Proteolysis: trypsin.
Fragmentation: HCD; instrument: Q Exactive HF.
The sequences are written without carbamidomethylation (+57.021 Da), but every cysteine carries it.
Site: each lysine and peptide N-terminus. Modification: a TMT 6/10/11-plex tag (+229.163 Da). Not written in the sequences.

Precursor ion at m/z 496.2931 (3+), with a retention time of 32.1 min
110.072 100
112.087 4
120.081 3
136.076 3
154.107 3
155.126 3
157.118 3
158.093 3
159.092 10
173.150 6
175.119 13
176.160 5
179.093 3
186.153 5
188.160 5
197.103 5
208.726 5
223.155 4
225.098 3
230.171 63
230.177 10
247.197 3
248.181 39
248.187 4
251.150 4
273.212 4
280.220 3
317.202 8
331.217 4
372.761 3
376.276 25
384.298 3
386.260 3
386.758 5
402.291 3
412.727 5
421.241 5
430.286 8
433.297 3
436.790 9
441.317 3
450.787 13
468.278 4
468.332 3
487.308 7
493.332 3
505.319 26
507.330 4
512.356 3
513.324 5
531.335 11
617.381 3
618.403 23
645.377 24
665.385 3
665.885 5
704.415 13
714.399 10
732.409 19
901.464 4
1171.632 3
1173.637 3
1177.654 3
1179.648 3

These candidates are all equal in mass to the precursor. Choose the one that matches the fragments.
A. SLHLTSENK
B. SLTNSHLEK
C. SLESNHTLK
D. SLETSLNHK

Option B, SLTNSHLEK.

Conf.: almost certain
Fragment annotation: 376.28 = y1, 505.32 = y2, 618.40 = y3, 317.20 = b1, 430.29 = b2, 531.34 = b3, 645.38 = b4, 732.41 = b5, 487.31 = y2-18, 513.32 = b3-18, 714.40 = b5-18, 402.29 = a2, 617.38 = a4, 704.42 = a5, 197.10 = internal SH-28, 223.16 = internal HL-28, 225.10 = internal SH, 251.15 = internal HL, 110.07 = imm. H, 230.17 = intact tag